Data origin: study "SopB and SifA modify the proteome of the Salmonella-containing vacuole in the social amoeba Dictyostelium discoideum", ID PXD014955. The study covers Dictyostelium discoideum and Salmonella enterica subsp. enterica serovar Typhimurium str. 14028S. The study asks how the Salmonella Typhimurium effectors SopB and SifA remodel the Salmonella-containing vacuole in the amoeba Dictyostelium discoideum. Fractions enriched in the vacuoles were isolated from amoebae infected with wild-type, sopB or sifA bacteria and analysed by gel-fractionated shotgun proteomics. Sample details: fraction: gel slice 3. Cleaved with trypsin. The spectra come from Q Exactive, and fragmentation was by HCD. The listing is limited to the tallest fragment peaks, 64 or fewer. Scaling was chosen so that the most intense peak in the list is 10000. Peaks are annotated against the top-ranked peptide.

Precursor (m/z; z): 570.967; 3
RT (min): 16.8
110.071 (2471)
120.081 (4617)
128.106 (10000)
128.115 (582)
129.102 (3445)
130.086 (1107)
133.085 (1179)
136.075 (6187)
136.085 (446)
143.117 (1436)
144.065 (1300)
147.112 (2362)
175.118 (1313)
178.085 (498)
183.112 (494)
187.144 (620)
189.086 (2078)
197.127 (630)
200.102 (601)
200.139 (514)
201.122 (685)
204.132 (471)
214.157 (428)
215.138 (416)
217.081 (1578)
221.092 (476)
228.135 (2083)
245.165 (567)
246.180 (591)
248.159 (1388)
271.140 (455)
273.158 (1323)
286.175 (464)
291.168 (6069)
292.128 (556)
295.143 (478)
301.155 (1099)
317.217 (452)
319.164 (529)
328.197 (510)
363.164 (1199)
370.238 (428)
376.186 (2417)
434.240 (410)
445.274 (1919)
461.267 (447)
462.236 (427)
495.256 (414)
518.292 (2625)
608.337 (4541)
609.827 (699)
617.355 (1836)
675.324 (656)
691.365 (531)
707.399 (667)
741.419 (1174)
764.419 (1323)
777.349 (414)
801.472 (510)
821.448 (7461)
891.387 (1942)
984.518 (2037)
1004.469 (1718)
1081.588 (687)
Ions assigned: 110.071 [immonium H] | 120.081 [immonium F] | 129.102 [y1-H2O] | 130.086 [y1-NH3] | 136.075 [immonium Y] | 147.112 [y1] | 189.086 [a2] | 200.102 [int(GAA)] | 217.081 [b2] | 246.180 [y2] | 292.128 [int(YGA)] | 317.217 [y3] | 363.164 [int(YGAA)] | 445.274 [y5] | 608.337 [y6] | 609.827 [y11(2+)] | 691.365 [y12(2+)] | 707.399 [y7] | 777.349 [b6] | 891.387 [b7] | 1004.469 [b8] | 1081.588 [y10]
Proposed peptide: DTIYHFNLVYGAAVK (99%)
Chemical formula: C81H119N19O22; Monoisotopic mass: 1709.8777 Da; Explained intensity: 41%; Protein: Lysosome membrane protein 2-B (lmpB, Q9BKJ9); Organism: Dictyostelium discoideum; Observed mass: 1709.879 Da